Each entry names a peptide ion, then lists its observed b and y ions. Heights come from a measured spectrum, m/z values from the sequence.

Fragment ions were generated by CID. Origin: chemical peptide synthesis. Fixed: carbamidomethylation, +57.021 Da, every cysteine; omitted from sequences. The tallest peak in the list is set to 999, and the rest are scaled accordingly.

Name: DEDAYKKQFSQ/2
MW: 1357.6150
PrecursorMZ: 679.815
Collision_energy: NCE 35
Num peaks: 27
234.108 20 y(2)
245.077 130 b(2)
360.104 280 b(3)
361.653 40 b(6)(2+)
381.177 60 y(3)
383.216 30 y(6)(2+)
425.701 20 b(7)(2+)
431.141 210 b(4)
464.748 30 y(7)(2+)
489.730 50 b(8)(2+)
500.267 240 y(8)(2+)
509.235 40 y(4)
557.780 360 y(9)(2+)
563.264 90 b(9)(2+)
594.204 170 b(5)
606.780 999 b(10)(2+)
622.301 390 y(10)(2+)
637.330 210 y(5)
722.299 20 b(6)
765.425 240 y(6)
850.394 80 b(7)
928.489 190 y(7)
978.453 100 b(8)
999.526 80 y(8)
1114.553 50 y(9)
1125.521 100 b(9)
1212.553 250 b(10)

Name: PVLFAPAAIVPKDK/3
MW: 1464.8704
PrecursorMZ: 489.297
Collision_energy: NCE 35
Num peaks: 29
147.113 20 y(1)
197.128 120 b(2)
244.147 20 y(4)(2+)
262.140 50 y(2)
293.682 10 y(5)(2+)
310.213 40 b(3)
350.224 20 y(6)(2+)
385.742 70 y(7)(2+)
390.235 50 y(3)
421.261 30 y(8)(2+)
457.281 70 b(4)
469.787 340 y(9)(2+)
505.306 110 y(10)(2+)
528.318 50 b(5)
578.840 240 y(11)(2+)
586.356 190 y(5)
602.876 100 b(12)(2+)
625.371 40 b(6)
635.382 999 y(12)(2+)
660.390 80 b(13)(2+)
684.916 190 y(13)(2+)
696.408 60 b(7)
699.440 70 y(6)
767.445 120 b(8)
770.477 40 y(7)
841.514 20 y(8)
880.529 70 b(9)
938.567 50 y(9)
1009.604 20 y(10)

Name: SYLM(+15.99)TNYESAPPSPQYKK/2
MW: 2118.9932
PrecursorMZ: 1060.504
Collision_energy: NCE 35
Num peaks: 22
438.271 20 y(3)
663.382 100 y(5)
750.414 20 y(6)
754.873 30 y(13)(2+)
805.396 30 y(14)(2+)
847.467 80 y(7)
878.914 60 y(15)(2+)
889.376 20 b(7)
935.456 60 y(16)(2+)
944.520 999 y(8)
987.451 10 b(17)(2+)
1015.557 100 y(9)
1016.988 110 y(17)(2+)
1018.419 20 b(8)
1102.589 150 y(10)
1105.451 20 b(9)
1176.488 90 b(10)
1231.632 100 y(11)
1394.695 80 y(12)
1457.625 10 b(13)
1508.738 50 y(13)
1609.786 40 y(14)

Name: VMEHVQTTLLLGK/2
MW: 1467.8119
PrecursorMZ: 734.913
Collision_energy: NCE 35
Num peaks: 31
317.218 214 y(3)
360.159 48 b(3)
362.676 48 b(6)(2+)
373.245 95 y(7)(2+)
430.302 333 y(4)
463.724 24 b(8)(2+)
486.808 71 y(9)(2+)
497.218 285 b(4)
520.266 95 b(9)(2+)
543.386 262 y(5)
555.338 904 y(10)(2+)
576.808 71 b(10)(2+)
596.286 690 b(5)
619.859 357 y(11)(2+)
633.350 380 b(11)(2+)
644.434 190 y(6)
661.860 119 b(12)(2+)
685.379 452 y(12)(2+)
724.345 380 b(6)
745.482 523 y(7)
825.392 119 b(7)
873.540 999 y(8)
926.440 95 b(8)
972.609 975 y(9)
1039.524 309 b(9)
1109.668 214 y(10)
1152.608 500 b(10)
1238.710 166 y(11)
1265.692 380 b(11)
1322.714 262 b(12)
1369.751 24 y(12)

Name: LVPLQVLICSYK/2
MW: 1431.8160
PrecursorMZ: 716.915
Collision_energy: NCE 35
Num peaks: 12
551.355 20 b(5)
557.239 30 y(4)
610.839 999 y(10)(2+)
650.424 20 b(6)
660.373 10 y(11)(2+)
670.323 40 y(5)
763.508 20 b(7)
783.407 20 y(6)
876.592 20 b(8)
882.475 20 y(7)
1010.534 20 y(8)
1220.671 80 y(10)

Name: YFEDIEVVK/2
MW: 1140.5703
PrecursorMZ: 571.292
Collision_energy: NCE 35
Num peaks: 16
237.650 20 y(4)(2+)
246.181 20 y(2)
311.139 250 b(2)
345.250 20 y(3)
440.182 60 b(3)
474.292 60 y(4)
489.761 20 y(8)(2+)
555.209 30 b(4)
587.376 50 y(5)
668.293 20 b(5)
702.403 200 y(6)
797.335 20 b(6)
831.446 999 y(7)
896.404 30 b(7)
978.514 90 y(8)
995.472 40 b(8)

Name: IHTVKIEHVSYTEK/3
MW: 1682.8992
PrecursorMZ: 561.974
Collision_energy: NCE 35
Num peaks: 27
226.137 27 b(4)(2+)
251.150 213 b(2)
270.637 13 y(4)(2+)
290.184 13 b(5)(2+)
346.726 53 b(6)(2+)
352.198 40 b(3)
363.687 27 y(6)(2+)
377.203 27 y(3)
432.217 40 y(7)(2+)
451.266 40 b(4)
479.777 40 b(8)(2+)
496.738 13 y(8)(2+)
529.311 107 b(9)(2+)
540.266 53 y(4)
553.280 426 y(9)(2+)
617.327 53 y(10)(2+)
627.298 107 y(5)
666.862 107 y(11)(2+)
704.883 40 b(12)(2+)
717.385 999 y(12)(2+)
726.367 80 y(6)
769.404 107 b(13)(2+)
785.915 40 y(13)(2+)
821.488 40 b(7)
863.426 27 y(7)
992.468 27 y(8)
1105.552 27 y(9)

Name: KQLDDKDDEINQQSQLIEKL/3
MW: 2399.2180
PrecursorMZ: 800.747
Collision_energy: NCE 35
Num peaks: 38
243.140 30 b(4)(2+)
260.197 100 y(2)
370.245 40 b(3)
372.237 40 y(6)(2+)
389.239 150 y(3)
422.214 10 b(7)(2+)
479.782 60 y(8)(2+)
485.272 100 b(4)
502.324 130 y(4)
543.811 30 y(9)(2+)
600.299 230 b(5)
615.408 120 y(5)
657.375 90 y(11)(2+)
721.896 160 y(12)(2+)
728.394 40 b(6)
743.466 60 y(6)
779.410 50 y(13)(2+)
785.871 190 b(13)(2+)
829.387 80 b(14)(2+)
830.498 300 y(7)
836.923 10 y(14)(2+)
843.421 50 b(7)
893.416 160 b(15)(2+)
900.971 80 y(15)(2+)
949.958 430 b(16)(2+)
958.557 460 y(8)
1006.500 969 b(17)(2+)
1015.997 90 y(17)(2+)
1071.021 999 b(18)(2+)
1072.540 490 y(18)(2+)
1086.615 110 y(9)
1087.490 110 b(9)
1135.069 100 b(19)(2+)
1136.569 470 y(19)(2+)
1200.658 310 y(10)
1313.742 30 y(11)
1314.617 60 b(11)
1442.785 40 y(12)

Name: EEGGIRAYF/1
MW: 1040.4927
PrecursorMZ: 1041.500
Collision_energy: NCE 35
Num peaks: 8
556.288 40 y(4)
642.321 150 b(6)
669.372 30 y(5)
713.358 50 b(7)
726.393 40 y(6)
783.415 999 y(7)
876.421 280 b(8)
912.457 509 y(8)

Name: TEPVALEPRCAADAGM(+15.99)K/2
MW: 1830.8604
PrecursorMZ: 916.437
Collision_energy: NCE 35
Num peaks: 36
328.150 20 b(3)
351.170 50 y(3)
422.207 260 y(4)
427.219 30 b(4)
497.272 10 b(9)(2+)
498.256 70 b(5)
537.234 40 y(5)
546.750 40 y(10)(2+)
577.287 20 b(10)(2+)
608.271 40 y(6)
611.340 70 b(6)
612.806 20 b(11)(2+)
667.813 20 y(12)(2+)
703.332 70 y(13)(2+)
705.838 30 b(13)(2+)
740.383 150 b(7)
741.356 60 b(14)(2+)
769.867 599 b(15)(2+)
801.392 999 y(15)(2+)
837.435 20 b(8)
839.339 50 y(8)
843.385 60 b(16)(2+)
993.536 10 b(9)
995.440 10 y(9)
1092.492 390 y(10)
1221.535 90 y(11)
1224.604 30 b(11)
1295.641 40 b(12)
1334.619 50 y(12)
1405.656 60 y(13)
1410.668 539 b(13)
1481.705 60 b(14)
1504.725 20 y(14)
1538.727 30 b(15)
1601.777 10 y(15)
1685.762 20 b(16)

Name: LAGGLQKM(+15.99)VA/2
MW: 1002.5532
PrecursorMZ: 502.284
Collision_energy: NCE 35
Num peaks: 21
185.128 96 b(2)
189.123 117 y(2)
242.150 64 b(3)
296.660 21 y(5)(2+)
299.171 53 b(4)
336.159 53 y(3)
353.202 21 y(6)(2+)
408.226 404 b(8)(2+)
410.223 202 y(8)(2+)
412.255 149 b(5)
445.742 159 y(9)(2+)
457.760 999 b(9)(2+)
464.254 213 y(4)
540.314 117 b(6)
592.312 202 y(5)
668.409 96 b(7)
705.396 85 y(6)
762.418 42 y(7)
815.444 361 b(8)
819.439 213 y(8)
890.476 21 y(9)